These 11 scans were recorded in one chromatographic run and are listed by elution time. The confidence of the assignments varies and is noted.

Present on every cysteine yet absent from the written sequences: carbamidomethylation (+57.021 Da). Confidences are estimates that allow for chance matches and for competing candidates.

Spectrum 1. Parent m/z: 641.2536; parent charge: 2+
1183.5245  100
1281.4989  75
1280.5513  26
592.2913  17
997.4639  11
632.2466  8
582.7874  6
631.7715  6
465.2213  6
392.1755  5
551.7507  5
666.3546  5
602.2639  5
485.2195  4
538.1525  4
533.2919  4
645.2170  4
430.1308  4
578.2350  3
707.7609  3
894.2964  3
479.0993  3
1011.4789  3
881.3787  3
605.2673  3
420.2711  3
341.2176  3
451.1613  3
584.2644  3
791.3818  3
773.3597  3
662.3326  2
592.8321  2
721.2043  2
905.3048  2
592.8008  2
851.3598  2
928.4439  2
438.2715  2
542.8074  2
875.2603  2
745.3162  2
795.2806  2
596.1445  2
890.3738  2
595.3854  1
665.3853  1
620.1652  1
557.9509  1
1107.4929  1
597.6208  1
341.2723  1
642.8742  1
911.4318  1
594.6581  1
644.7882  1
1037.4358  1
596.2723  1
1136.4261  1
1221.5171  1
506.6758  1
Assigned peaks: 533.2919 [y5] | 662.3326 [y6] | 791.3818 [y7] | 928.4439 [y8] | 620.1652 [b5] | 773.3597 [y7-H2O] | 997.4639 [y9-H3PO4] | 795.2806 [b8-H3PO4] | 875.2603 [b8-H2O] | 1037.4358 [b10-H3PO4] | 632.2466 [precursor-H2O 2+] | 1281.4989 [precursor]
Ranking: {"ADS[Phospho]HEEGSLEK": "probable"}
Calculated mass: 1280.4922 Da | Share of listed intensity explained: 30% | From protein: BCL-6 corepressor-like protein 1 (BCORL1, Q5H9F3)

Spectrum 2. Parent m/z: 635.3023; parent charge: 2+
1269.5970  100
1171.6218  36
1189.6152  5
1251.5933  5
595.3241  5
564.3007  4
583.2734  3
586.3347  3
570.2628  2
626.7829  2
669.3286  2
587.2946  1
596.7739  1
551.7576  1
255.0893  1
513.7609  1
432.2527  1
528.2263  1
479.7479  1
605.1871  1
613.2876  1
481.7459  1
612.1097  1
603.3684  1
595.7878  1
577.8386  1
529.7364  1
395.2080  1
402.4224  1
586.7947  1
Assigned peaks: 432.2527 [y4] | 513.7609 [y9 2+] | 570.2628 [b5-H3PO4] | 669.3286 [b6-H3PO4] | 626.7829 [precursor-NH3 2+] | 1269.5970 [precursor]
Ranking: {"NERTS[Phospho]VAGTVR": "favoured", "NERT[Phospho]SVAGTVR": "outside chance"}
From protein: NAD-dependent protein deacetylase sirtuin-1 (SIRT1, Q96EB6)

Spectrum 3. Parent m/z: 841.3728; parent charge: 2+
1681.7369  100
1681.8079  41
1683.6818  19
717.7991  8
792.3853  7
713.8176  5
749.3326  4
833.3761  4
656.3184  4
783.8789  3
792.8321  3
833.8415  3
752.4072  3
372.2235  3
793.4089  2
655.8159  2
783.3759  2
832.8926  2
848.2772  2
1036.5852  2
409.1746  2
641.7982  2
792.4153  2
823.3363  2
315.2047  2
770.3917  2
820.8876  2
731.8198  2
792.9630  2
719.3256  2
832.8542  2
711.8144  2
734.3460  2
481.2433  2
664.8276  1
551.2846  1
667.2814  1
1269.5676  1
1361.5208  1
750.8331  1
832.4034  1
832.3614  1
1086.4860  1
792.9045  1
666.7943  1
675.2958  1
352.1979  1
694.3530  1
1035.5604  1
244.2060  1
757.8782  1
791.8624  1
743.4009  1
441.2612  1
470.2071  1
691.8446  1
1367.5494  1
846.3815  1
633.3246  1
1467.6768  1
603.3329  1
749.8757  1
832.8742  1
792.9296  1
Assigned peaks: 315.2047 [y3] | 713.8176 [y13 2+] | 749.3326 [y14 2+] | 481.2433 [b6] | 1367.5494 [b13] | 664.8276 [y13-H3PO4 2+] | 1269.5676 [b13-H3PO4] | 792.3853 [precursor-H3PO4 2+] | 1681.7369 [precursor]
Ranking: {"SPAPGAPTRS[Phospho]PST[Phospho]PAK": "uncertain", "SPAPGAPTRS[Phospho]PS[Phospho]TPAK": "outside chance", "SPAPGAPT[Phospho]RS[Phospho]PSTPAK": "outside chance", "SPAPGAPT[Phospho]RSPST[Phospho]PAK": "outside chance"}

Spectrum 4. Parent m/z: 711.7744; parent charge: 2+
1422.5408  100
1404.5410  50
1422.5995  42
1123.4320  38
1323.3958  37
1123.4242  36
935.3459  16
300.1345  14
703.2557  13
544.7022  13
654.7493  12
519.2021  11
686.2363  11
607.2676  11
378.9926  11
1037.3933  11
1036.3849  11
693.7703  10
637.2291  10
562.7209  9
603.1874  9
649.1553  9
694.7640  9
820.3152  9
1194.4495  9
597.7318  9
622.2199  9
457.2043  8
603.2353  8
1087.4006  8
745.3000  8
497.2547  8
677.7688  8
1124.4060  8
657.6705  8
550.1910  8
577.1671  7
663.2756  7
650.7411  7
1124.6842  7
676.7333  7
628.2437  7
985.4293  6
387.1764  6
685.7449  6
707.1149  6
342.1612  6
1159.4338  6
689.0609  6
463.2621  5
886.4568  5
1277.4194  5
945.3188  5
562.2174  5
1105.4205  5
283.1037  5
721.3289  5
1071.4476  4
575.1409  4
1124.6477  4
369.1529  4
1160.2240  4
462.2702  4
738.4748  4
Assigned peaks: 820.3152 [y6] | 935.3459 [y7] | 1036.3849 [y8] | 1123.4242 [y9] | 562.2174 [y9 2+] | 1194.4495 [y10] | 597.7318 [y10 2+] | 654.7493 [y11 2+] | 300.1345 [b3] | 603.2353 [b6] | 1105.4205 [y9-H2O] | 283.1037 [b3-NH3] | 369.1529 [b4-H2O] | 703.2557 [precursor-NH3 2+] | 1422.5408 [precursor] | 575.1409 [internal-TDY[Phospho]D] | 1037.3933 [y8 iso1]
Ranking: {"NNASTDY[Phospho]DLSDK": "probable"}
Calculated mass: 1421.5348 Da | Share of listed intensity explained: 36% | From protein: Large ribosomal subunit protein uL3 (RPL3, P39023)

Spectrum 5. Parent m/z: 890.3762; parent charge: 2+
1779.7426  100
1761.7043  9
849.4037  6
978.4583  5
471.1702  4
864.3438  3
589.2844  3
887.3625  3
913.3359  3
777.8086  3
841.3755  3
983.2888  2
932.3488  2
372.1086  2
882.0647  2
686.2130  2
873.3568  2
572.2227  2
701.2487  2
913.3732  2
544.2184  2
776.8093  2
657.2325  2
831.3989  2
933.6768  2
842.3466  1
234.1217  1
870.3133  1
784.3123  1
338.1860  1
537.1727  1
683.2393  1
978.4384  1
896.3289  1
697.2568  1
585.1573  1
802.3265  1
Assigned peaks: 338.1860 [y2] | 589.2844 [y4] | 849.4037 [y6] | 978.4384 [y7] | 776.8093 [y11 2+] | 471.1702 [b3] | 572.2227 [b4] | 701.2487 [b5] | 683.2393 [b5-H2O] | 913.3359 [b7-H2O] | 544.2184 [a4] | 841.3755 [precursor-H3PO4 2+] | 1779.7426 [precursor]
Ranking: {"VQY[Phospho]TETEPYHNYR": "secure"}
Calculated mass: 1778.7301 Da | Share of listed intensity explained: 71% | From protein: Zinc finger CCCH domain-containing protein 18 (ZC3H18, Q86VM9)

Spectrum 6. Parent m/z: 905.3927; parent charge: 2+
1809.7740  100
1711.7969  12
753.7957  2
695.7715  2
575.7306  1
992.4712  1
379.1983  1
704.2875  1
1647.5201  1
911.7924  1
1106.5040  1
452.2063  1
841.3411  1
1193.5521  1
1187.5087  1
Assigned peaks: 992.4712 [y9] | 1106.5040 [y11] | 1193.5521 [y12] | 841.3411 [y16 2+] | 379.1983 [b3] | 1809.7740 [precursor]
Ranking: {"KYSAS[Phospho]SGGLCEEATAAK": "favoured", "KYS[Phospho]ASSGGLCEEATAAK": "outside chance", "KY[Phospho]SASSGGLCEEATAAK": "outside chance", "KYSASS[Phospho]GGLCEEATAAK": "outside chance"}
From protein: Mediator of RNA polymerase II transcription subunit 13 (MED13, Q9UHV7)

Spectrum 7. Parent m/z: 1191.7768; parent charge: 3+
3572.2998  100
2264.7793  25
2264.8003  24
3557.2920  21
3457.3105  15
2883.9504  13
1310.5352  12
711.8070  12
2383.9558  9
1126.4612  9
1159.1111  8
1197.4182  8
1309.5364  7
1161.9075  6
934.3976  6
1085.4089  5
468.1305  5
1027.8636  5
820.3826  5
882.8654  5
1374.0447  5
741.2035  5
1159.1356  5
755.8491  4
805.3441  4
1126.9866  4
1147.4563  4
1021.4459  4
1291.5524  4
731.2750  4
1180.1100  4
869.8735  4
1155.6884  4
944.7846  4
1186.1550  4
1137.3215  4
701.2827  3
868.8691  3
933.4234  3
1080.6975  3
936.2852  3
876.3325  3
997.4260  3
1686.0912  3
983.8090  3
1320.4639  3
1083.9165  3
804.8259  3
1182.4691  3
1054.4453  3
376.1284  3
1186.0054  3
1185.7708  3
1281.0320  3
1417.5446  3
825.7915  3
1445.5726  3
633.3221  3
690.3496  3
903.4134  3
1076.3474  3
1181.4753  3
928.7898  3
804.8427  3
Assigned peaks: 633.3221 [y6] | 690.3496 [y7] | 934.3976 [y9] | 1021.4459 [y10] | 1181.4753 [y11] | 1309.5364 [y13] | 711.8070 [y14 2+] | 804.8427 [y16 2+] | 868.8691 [y17 2+] | 997.4260 [y19 2+] | 1126.4612 [y21 2+] | 741.2035 [b8] | 2264.7793 [b21] | 2883.9504 [b27] | 1182.4691 [y22-NH3 2+] | 1281.0320 [y24-H2O 2+] | 1159.1111 [precursor-H3PO4 3+] | 1185.7708 [precursor-H2O 3+] | 376.1284 [internal-GACS] | 805.3441 [y16 2+ iso1]
Ranking: {"EGGGDS[Phospho]SASS[Phospho]PTEEEQEQGEIGACSDEGTAQEGK": "outside chance", "EGGGDS[Phospho]SASSPT[Phospho]EEEQEQGEIGACSDEGTAQEGK": "outside chance", "EGGGDSS[Phospho]ASS[Phospho]PTEEEQEQGEIGACSDEGTAQEGK": "outside chance", "EGGGDSS[Phospho]ASSPT[Phospho]EEEQEQGEIGACSDEGTAQEGK": "outside chance"}

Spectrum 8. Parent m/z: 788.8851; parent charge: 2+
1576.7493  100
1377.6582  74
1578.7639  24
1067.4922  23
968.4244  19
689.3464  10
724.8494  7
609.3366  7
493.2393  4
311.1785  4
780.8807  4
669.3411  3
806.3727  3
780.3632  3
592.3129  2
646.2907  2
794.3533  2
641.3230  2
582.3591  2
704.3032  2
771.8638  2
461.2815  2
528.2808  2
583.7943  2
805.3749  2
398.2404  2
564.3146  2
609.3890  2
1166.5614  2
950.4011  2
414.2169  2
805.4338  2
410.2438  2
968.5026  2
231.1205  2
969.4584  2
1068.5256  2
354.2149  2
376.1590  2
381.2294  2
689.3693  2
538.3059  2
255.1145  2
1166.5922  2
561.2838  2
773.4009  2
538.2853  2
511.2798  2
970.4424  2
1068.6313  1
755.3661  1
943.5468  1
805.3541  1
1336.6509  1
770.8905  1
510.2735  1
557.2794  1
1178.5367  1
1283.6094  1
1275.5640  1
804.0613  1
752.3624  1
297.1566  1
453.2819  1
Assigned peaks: 461.2815 [y4] | 704.3032 [y5] | 805.3541 [y6] | 968.4244 [y7] | 1067.4922 [y8] | 1166.5614 [y9] | 1377.6582 [y11] | 724.8494 [y12 2+] | 297.1566 [b4] | 510.2735 [b6] | 609.3366 [b7] | 950.4011 [y7-H2O] | 493.2393 [b6-NH3] | 592.3129 [b7-NH3] | 755.3661 [b8-NH3] | 780.3632 [precursor-NH3 2+] | 1576.7493 [precursor]
Ranking: {"GAAPNVVYTY[Phospho]TGKR": "probable"}
Calculated mass: 1575.7447 Da | Share of listed intensity explained: 68% | From protein: Cleavage and polyadenylation specificity factor subunit 6 (CPSF6, Q16630)

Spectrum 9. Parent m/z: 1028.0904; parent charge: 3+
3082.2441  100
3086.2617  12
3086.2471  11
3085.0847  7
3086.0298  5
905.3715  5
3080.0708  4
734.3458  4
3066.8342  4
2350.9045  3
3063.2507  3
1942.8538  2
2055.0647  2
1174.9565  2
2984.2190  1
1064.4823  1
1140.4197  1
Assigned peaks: 734.3458 [y8] | 1942.8538 [y20] | 1140.4197 [b10] | 1174.9565 [b22 2+] | 3082.2441 [precursor]
Ranking: {"EDKS[Phospho]PSEESAPTTSPESVSGS[Phospho]VPSSGSSGR": "outside chance", "EDKS[Phospho]PSEESAPTTSPESVS[Phospho]GSVPSSGSSGR": "outside chance", "EDKSPS[Phospho]EESAPTTSPESVSGS[Phospho]VPSSGSSGR": "outside chance", "EDKS[Phospho]PSEESAPTTS[Phospho]PESVSGSVPSSGSSGR": "outside chance"}

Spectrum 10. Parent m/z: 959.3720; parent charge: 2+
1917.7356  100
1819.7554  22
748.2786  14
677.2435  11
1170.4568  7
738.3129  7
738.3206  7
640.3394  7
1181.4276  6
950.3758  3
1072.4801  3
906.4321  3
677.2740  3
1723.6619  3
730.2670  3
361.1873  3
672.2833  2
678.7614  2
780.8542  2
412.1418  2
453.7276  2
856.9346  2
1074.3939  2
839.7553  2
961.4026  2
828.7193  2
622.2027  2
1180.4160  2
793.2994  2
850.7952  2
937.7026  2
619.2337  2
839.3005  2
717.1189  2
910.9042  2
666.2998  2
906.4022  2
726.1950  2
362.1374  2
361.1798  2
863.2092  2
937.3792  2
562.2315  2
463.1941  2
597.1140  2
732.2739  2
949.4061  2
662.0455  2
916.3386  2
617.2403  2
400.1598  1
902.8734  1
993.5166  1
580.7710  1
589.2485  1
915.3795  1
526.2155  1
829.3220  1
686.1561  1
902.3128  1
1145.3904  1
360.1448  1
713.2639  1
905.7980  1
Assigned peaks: 361.1798 [y3] | 738.3206 [y6] | 906.4022 [y8] | 1170.4568 [y10] | 678.7614 [y12 2+] | 829.3220 [y15 2+] | 362.1374 [b3] | 677.2435 [b6] | 748.2786 [b7] | 1180.4160 [b11] | 640.3394 [y6-H3PO4] | 1072.4801 [y10-H3PO4] | 730.2670 [b7-H2O] | 950.3758 [precursor-H2O 2+] | 1917.7356 [precursor]
Ranking: {"METEADAPS[Phospho]PAPS[Phospho]LGER": "secure"}
Calculated mass: 1916.7264 Da | Share of listed intensity explained: 59% | From protein: Chromodomain-helicase-DNA-binding protein 3 (CHD3, Q12873)

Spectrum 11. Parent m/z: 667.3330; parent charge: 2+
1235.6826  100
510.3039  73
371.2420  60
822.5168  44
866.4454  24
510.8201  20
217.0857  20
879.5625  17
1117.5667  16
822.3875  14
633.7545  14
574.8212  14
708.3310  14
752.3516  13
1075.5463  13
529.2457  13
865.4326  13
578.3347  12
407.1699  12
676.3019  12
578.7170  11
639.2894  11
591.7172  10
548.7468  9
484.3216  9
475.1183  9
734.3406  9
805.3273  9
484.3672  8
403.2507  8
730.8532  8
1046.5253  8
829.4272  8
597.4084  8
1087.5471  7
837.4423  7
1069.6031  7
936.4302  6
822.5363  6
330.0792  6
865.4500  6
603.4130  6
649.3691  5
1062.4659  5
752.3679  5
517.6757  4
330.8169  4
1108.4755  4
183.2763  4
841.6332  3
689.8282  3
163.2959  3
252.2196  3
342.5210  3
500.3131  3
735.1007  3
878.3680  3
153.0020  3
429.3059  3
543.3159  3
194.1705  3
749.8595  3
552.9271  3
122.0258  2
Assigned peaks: 371.2420 [y3] | 484.3216 [y4] | 597.4084 [y5] | 822.5168 [y7] | 1046.5253 [y9] | 1117.5667 [y10] | 217.0857 [b2] | 403.2507 [y7-NH3 2+] | 510.3039 [y10-H3PO4 2+] | 574.8212 [y11-H3PO4 2+] | 752.3516 [b8-H3PO4] | 865.4500 [b9-H3PO4]
Ranking: {"SEAS[Phospho]GPQLLPVR": "secure"}
Calculated mass: 1332.6439 Da | Share of listed intensity explained: 36% | From protein: NAD kinase 2, mitochondrial (NADK2, Q4G0N4)

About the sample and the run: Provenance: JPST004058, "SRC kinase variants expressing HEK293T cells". Species sampled: Homo sapiens. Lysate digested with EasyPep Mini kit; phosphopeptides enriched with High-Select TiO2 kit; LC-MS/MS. Conditions of this sample: strain: HEK293T; material: cell lysate; extract: TiO2 phosphopeptide enrichment. Digestion was done with trypsin.